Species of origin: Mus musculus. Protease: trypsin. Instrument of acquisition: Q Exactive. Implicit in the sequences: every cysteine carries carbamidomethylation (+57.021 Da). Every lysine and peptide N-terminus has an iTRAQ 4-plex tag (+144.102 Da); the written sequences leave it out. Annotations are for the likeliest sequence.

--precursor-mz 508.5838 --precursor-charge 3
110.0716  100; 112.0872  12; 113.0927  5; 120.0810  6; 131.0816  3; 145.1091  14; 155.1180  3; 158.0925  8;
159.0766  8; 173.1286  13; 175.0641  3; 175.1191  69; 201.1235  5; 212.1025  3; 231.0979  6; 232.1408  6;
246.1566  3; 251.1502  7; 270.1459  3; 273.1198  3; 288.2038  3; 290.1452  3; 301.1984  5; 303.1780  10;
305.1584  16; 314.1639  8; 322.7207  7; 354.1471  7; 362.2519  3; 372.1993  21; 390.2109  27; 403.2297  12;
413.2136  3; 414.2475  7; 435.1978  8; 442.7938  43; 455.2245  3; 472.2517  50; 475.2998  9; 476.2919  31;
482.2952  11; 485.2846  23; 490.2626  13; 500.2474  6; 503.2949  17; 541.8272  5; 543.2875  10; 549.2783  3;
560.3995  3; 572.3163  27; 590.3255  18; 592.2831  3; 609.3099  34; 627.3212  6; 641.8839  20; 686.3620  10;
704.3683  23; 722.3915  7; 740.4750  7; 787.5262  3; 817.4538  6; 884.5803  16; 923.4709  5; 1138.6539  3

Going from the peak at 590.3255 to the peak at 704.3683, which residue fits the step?
The peaks are 114.0428 apart, matching asparagine (N) with residue mass 114.0429.

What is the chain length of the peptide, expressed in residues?
It contains 12 residues.

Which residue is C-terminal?
R, arginine.

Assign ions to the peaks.
175.1191 y1 +R
290.1452 y2 +D
403.2297 y3 +L
354.1471 y5^2+ +HS[+79.9663]
232.1408 b1 +S
303.1780 b2 +A
390.2109 b3 +S
503.2949 b4 +L
590.3255 b5 +S
704.3683 b6 +N
817.4538 b7 +L
158.0925 y1-NH3
273.1198 y2-NH3
472.2517 y4-H3PO4
609.3099 y5-H3PO4
305.1584 y5-H3PO4^2+
722.3915 y6-H3PO4
923.4709 y8-H3PO4
372.1993 b3-H2O
485.2846 b4-H2O
572.3163 b5-H2O
686.3620 b6-H2O
475.2998 a4
131.0816 int(AS-CO)
159.0766 int(AS)
173.1286 int(SL-CO)
201.1235 int(SL)
251.1502 int(LH)
110.0716 imm H
112.0872 imm R-NH3
145.1091 cleaved tag

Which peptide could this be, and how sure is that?
SASLSNLHS[+79.9663]LDR
Chance of being right: 0.99
Close rivals: -

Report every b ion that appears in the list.
b1, b2, b3, b4, b5, b6 and b7.

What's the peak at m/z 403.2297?
The signal at m/z 403.2297 is annotated y3: the last 3 residues (LDR), charge 1+.

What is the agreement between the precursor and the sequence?
The calculated m/z is 508.5827, so the error is +2.2 ppm.